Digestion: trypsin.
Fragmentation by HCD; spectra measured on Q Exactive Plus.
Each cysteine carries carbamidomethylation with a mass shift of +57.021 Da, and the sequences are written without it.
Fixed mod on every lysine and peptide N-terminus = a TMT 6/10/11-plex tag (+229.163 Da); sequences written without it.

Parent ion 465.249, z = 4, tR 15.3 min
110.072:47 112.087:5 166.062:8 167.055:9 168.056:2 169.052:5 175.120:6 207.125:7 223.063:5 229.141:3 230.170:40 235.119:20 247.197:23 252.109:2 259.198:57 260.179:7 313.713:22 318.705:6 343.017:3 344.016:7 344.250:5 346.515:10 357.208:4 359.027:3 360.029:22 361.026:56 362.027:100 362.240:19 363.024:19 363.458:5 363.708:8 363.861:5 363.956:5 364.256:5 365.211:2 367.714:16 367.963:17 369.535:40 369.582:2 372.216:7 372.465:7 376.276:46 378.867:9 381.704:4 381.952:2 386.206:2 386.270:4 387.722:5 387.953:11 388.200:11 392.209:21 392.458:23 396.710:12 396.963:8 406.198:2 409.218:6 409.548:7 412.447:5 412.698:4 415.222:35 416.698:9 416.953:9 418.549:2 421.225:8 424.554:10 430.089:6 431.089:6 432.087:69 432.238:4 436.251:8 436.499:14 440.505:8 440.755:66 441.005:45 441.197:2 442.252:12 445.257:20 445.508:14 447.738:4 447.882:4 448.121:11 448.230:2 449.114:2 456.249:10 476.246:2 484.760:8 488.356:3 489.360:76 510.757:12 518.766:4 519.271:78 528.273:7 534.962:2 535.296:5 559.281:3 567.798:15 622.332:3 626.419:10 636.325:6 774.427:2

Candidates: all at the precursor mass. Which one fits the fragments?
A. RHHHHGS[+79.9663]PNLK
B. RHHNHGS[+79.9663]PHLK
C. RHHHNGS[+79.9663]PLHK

Chosen: B (RHHNHGS[+79.9663]PHLK). For the b and y ions, the match counts are 3 for A, 10 for B and 7 for C.

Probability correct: 0.99
Fragment matches: 376.276 y1, 489.360 y2, 626.419 y3, 313.713 y3²⁺, 362.240 y4²⁺, 386.270 b1, 774.427 b4, 387.722 b4²⁺, 456.249 b5²⁺, 484.760 b6²⁺, 447.738 b5-NH3²⁺, 476.246 b6-NH3²⁺, 519.271 b7-H3PO4²⁺, 567.798 b8-H3PO4²⁺, 636.325 b9-H3PO4²⁺, 440.755 prec-H3PO4⁴⁺, 110.072 immonium H, 112.087 immonium R-NH3, 230.170 tag ion, 441.005 prec-H3PO4⁴⁺ isotope